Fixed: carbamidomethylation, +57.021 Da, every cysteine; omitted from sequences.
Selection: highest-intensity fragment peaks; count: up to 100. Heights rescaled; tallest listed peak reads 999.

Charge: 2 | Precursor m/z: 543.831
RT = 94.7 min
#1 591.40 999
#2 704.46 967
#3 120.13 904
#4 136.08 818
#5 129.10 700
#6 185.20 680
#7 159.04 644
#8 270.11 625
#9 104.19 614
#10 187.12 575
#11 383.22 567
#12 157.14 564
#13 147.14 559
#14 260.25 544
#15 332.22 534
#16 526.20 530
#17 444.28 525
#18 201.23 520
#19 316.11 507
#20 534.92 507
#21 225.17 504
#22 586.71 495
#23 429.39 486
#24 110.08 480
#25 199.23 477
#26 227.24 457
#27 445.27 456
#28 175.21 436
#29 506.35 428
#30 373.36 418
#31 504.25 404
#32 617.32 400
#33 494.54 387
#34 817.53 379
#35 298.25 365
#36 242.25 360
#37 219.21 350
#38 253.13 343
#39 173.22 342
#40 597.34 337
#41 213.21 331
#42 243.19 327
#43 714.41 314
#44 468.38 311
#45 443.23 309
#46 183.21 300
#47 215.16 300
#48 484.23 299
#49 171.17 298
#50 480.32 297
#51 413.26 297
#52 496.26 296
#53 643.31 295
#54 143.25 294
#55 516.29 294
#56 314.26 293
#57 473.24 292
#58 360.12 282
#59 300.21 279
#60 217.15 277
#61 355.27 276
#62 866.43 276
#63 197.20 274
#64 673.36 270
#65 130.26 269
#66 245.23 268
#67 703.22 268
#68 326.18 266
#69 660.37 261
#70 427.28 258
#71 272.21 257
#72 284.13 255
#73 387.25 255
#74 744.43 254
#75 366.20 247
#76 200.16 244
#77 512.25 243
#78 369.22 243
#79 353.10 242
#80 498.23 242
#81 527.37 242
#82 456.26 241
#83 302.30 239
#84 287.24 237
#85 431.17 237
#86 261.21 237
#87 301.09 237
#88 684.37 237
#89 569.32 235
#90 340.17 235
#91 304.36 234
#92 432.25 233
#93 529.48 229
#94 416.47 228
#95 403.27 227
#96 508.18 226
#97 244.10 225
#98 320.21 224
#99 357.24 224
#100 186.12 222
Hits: {"(+26)-QDIIFAILK": "strong"}
Theoretical neutral mass: 1085.6485 Da
Explained intensity: 27%
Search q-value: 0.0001
Residues whose order the peaks leave open: Q1-D2
Labelled peaks: {"y1": 147.14, "y2": 260.25, "y3": 373.36, "y4": 444.28, "y5": 591.40, "y6": 704.46, "y7": 817.53, "b2": 270.11, "b3": 383.22, "b4": 496.26, "b5": 643.31, "b6": 714.41, "y1-H2O": 129.10, "y4-NH3": 427.28, "b2-NH3": 253.13, "b3-NH3": 366.20, "a2 or y2-H2O": 242.25, "y3-H2O or a3": 355.27, "p-H2O++": 534.92, "immonium F": 120.13}

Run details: Sample details: organism: Salmonella enterica serovar Typhimurium; material: cells; medium: M9CA medium with glucose. The digest was prepared with trypsin. Instrument: Orbitrap Fusion Lumos. Fragment masses are of low resolution, good to about 0.5 m/z.